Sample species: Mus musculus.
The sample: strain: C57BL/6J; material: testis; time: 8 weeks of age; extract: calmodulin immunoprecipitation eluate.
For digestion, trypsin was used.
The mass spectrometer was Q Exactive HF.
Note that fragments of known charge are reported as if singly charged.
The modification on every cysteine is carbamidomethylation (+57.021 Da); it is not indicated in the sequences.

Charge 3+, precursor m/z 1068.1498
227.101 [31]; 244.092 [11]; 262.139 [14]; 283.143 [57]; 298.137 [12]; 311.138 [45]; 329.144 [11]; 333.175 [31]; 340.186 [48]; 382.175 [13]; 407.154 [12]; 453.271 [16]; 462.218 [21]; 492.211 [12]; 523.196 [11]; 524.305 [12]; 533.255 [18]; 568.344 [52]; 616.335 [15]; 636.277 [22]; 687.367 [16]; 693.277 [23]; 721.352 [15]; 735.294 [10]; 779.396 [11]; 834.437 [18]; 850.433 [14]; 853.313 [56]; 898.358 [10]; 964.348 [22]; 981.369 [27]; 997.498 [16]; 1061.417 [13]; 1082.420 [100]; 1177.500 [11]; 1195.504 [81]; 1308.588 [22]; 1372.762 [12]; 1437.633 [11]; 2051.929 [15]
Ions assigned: 227.101 (internal PE), 244.092 (internal NE), 262.139 (y2), 283.143 (a2), 298.137 (internal APE), 311.138 (b2), 329.144 (internal AEQ), 333.175 (y3), 340.186 (internal PEL), 382.175 (b3), 407.154 (internal YNE), 453.271 (internal PELL), 462.218 (y4), 492.211 (internal YAEQ), 533.255 (y5), 616.335 (internal PELLY), 721.352 (b6), 779.396 (internal PELLYY), 834.437 (b7), 853.313 (y7), 964.348 (y8-17), 981.369 (y8), 997.498 (b8), 1082.420 (y9), 1177.500 (y10-18), 1195.504 (y10), 1308.588 (y11), 1437.633 (y12)
ID: FYAPELLYYAEQYNEILTQCCAEADK [almost certain]
Modified residues: only the fixed ones | Monoisotopic mass: 3201.4311 Da | Share of listed intensity explained: 78% | Backbone bonds with an ion: 15 of 25 | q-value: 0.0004 | Cleavage: one end was not made by the enzyme